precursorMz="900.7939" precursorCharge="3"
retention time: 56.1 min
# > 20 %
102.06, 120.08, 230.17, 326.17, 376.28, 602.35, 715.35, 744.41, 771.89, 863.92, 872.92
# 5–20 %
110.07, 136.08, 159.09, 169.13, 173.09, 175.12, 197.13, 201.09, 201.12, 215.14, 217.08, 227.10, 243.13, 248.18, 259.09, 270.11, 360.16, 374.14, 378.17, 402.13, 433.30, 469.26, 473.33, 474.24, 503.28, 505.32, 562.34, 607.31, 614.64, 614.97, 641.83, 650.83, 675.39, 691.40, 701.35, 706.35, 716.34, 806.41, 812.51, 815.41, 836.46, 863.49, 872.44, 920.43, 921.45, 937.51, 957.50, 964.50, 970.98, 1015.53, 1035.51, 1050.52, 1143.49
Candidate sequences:
1. [+229.1629]-SWVPHTFESELSDPVELLVAES [99%]
PTMs: a TMT 6/10/11-plex tag on the N-terminus
Elemental formula: C120[13C]4H187N26[15N]O40
Monoisotopic mass: 2699.3533 Da
Error: +2.4 ppm
Share of listed intensity explained: 67%
Backbone bonds with an ion: 13 of 21
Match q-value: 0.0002
Protein match: Alpha-1B-glycoprotein (A1BG, P04217)
Location: 474-495
Precursor neutral mass: 2699.360 Da
Peak assignments: b13^2 (872.92); b10^2 (715.35); b3 (602.35); F immonium (120.08); cleaved tag (230.17); b13-H2O^2 (863.92); int PVE (326.17); b11^2 (771.89); E immonium (102.06); b10-H2O^2 (706.35); int VP-CO (169.13); int VP (197.13); b8^2 (607.31); b16^2 (1035.51); H immonium (110.07); b12-H2O^2 (806.41); y2-H2O (217.08); b14^2 (921.45); b15^2 (970.98); int AE (201.09); int EL (243.13); b5 (836.46); b2 (503.28); b12^2 (815.41); W immonium (159.09); int AE-CO (173.09); b9-H2O^2 (641.83); b6^2 (469.26); int EL-CO (215.14); b6 (937.51); int LS (201.12); b9^2 (650.83); int TFE (378.17); int TFE-H2O (360.16)

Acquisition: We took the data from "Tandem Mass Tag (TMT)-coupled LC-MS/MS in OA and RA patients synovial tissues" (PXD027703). Organism of origin: Homo sapiens. Conditions of this sample: run type: fraction series; material: synovial tissue; mixed groups: rheumatoid arthritis pools and osteoarthritis pools; extract: high pH reversed-phase peptide fraction. Proteins were cut into peptides with trypsin. These are HCD spectra acquired on Q Exactive.